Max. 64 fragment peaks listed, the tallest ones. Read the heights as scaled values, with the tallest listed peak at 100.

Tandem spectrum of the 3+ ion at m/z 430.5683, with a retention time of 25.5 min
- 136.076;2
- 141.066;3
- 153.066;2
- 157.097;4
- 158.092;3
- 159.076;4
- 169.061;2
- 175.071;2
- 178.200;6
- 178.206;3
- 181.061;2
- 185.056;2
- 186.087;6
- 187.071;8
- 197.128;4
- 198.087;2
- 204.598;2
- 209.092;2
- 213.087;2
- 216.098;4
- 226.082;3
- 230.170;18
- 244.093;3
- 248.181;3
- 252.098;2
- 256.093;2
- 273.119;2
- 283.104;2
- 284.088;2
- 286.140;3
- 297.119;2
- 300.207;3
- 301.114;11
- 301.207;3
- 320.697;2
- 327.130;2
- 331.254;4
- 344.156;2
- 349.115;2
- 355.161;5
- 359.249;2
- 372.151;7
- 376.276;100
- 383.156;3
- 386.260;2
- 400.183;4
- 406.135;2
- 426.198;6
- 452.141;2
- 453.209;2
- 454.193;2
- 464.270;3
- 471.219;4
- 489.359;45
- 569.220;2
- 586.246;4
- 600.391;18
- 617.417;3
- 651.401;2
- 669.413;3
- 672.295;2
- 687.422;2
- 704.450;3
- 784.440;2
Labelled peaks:
  376.28 y1 +K[+229.1629]
  489.36 y2 +I
  617.42 y3 +Q
  704.45 y4 +S
  157.10 b2 +VG
  286.14 b3 +E
  400.18 b4 +N
  471.22 b5 +A
  586.25 b6 +D
  359.25 y1-NH3
  600.39 y3-NH3
  687.42 y4-NH3
  383.16 b4-NH3
  453.21 b5-H2O
  454.19 b5-NH3
  569.22 b6-NH3
  158.09 internal-NA-CO
  159.08 internal-GE-CO
  169.06 internal-GE-H2O
  186.09 internal-NA
  187.07 internal-GE
  198.09 internal-SQ-H2O
  216.10 internal-SQ
  226.08 internal-EN-H2O
  244.09 internal-EN
  283.10 internal-GEN-H2O
  301.11 internal-GEN
  372.15 internal-GENA
  230.17 intact tag
Candidate peptides: {"VGENADSQIK[+229.1629]": 0.99}
PTMs: a TMT 6/10/11-plex tag on K10
Formula: C51[13C]4H93N14[15N]O20
Monoisotopic mass: 1288.6826 Da
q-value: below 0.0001
Observed mass: 1288.683 Da
Order taken from the database: V1-G2

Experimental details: This one is from Mus musculus. The sample: run type: fraction series; material: liver; genotype: Hlcs floxed; time: 24 h fasted; tmt mix: eGFP-injected control and iCre-injected Hlcs liver knockout; fraction: 13. Digestion protease: trypsin. Instrument: Orbitrap Fusion Lumos (fragmentation by HCD).